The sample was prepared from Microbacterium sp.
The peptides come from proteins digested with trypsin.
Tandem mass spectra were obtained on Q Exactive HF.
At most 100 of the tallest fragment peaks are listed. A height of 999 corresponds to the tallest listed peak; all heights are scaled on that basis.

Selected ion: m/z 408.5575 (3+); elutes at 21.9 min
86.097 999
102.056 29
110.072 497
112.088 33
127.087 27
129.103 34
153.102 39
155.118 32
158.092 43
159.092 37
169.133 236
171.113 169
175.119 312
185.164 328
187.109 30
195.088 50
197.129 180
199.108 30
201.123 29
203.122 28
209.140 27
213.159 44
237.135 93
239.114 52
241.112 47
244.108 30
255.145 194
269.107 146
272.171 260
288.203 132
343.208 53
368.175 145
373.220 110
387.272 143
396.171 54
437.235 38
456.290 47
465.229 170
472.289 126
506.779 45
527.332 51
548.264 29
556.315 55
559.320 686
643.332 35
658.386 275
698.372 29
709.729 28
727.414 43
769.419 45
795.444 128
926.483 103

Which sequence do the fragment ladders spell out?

Precursor m/z 408.5575, charge 3+, neutral mass 1222.651 Da.

Reading the y ions from the C-terminus, with water plus a proton (19.018) as the start:
y1 175.119: +156.101 = R
y2 272.171: +97.052 = P
y3 373.220: +101.049 = T
y4 472.289: +99.069 = V
y5 559.320: +87.031 = S
y6 658.386: +99.066 = V
y7 795.444: +137.058 = H
y8 926.483: +131.039 = M
From the last y ion to the whole peptide (MH+): 297.17 = a gap that this step does not resolve

Partial sequence: <297.17>MHVSVTPR.

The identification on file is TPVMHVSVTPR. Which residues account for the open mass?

TPV accounts for the 297.17 gap (calc. 297.169).
Peptide mass: 1222.649 Da (calculated).

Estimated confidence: very high, 99%
Identified fragments: 110.072 (immonium H); 112.088 (immonium R-NH3); 158.092 (y1-NH3); 169.133 (internal-PV-CO); 171.113 (a2); 175.119 (y1); 187.109 (internal-VS); 197.129 (internal-PV); 199.108 (b2); 201.123 (internal-VT); 209.140 (internal-HV-CO); 237.135 (internal-HV); 241.112 (internal-MH-CO); 255.145 (y2-NH3); 269.107 (internal-MH); 272.171 (y2); 368.175 (internal-VMH); 373.220 (y3); 465.229 (internal-PVMH); 472.289 (y4); 548.264 (b5-H2O); 559.320 (y5); 658.386 (y6); 795.444 (y7); 926.483 (y8)
Probably co-isolated: LVERAEALAPR (3+, m/z 408.91): 213.159 (b2); 343.208 (y3); 456.290 (y4); 527.332 (y5); 769.419 (b7)